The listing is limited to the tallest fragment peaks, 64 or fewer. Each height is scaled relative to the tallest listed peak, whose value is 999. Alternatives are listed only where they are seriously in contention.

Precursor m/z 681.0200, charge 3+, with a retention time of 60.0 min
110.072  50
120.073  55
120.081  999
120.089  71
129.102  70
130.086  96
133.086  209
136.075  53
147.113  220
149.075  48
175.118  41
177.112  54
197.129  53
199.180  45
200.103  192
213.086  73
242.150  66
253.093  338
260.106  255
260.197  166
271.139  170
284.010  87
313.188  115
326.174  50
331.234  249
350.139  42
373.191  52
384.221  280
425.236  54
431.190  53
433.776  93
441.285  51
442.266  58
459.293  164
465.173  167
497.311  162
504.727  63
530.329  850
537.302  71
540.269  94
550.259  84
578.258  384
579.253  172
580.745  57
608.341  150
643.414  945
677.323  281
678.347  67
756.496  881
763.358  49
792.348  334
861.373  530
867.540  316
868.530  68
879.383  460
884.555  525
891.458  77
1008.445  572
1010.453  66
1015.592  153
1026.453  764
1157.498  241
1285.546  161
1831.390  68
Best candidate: DHPDIVDSFMQLLAQALK
Confidence in the match: almost certain, 99%
PTMs: none | Molecular formula: C91H145N23O28S | Calculated monoisotopic mass: 2040.0350 Da | Share of listed intensity explained: 87% | Source protein: Importin-13 (IPO13, O94829) | Location: 785-802 | Precursor neutral mass: 2040.038 Da
Explained peaks: 147.113 -> y(1) +K, 260.197 -> y(2) +L, 331.234 -> y(3) +A, 459.293 -> y(4) +Q, 530.329 -> y(5) +A, 643.414 -> y(6) +L, 756.496 -> y(7) +L, 884.555 -> y(8) +Q, 1015.592 -> y(9) +M, 253.093 -> b(2) +DH, 465.173 -> b(4) +PD, 578.258 -> b(5) +I, 677.323 -> b(6) +V, 792.348 -> b(7) +D, 879.383 -> b(8) +S, 1026.453 -> b(9) +F, 1157.498 -> b(10) +M, 579.253 -> b(10)^2, 1285.546 -> b(11) +Q, 129.102 -> y(1)-18, 130.086 -> y(1)-17, 441.285 -> y(4)-18, 442.266 -> y(4)-17, 867.540 -> y(8)-17, 861.373 -> b(8)-18, 431.190 -> b(8)-18^2, 1008.445 -> b(9)-18, 504.727 -> b(9)-18^2, 550.259 -> a(5), 200.103 -> int. AQ, 213.086 -> int. PD, 242.150 -> int. QL, 260.106 -> int. MQ, 271.139 -> int. AQA, 313.188 -> int. LAQ, 373.191 -> int. MQL, 384.221 -> int. LAQA, 540.269 -> int. PDIVD, 110.072 -> Imm-H, 120.081 -> Imm-F

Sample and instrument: The sample analysed here came from Homo sapiens. The digest was prepared with trypsin. Frag. method: HCD.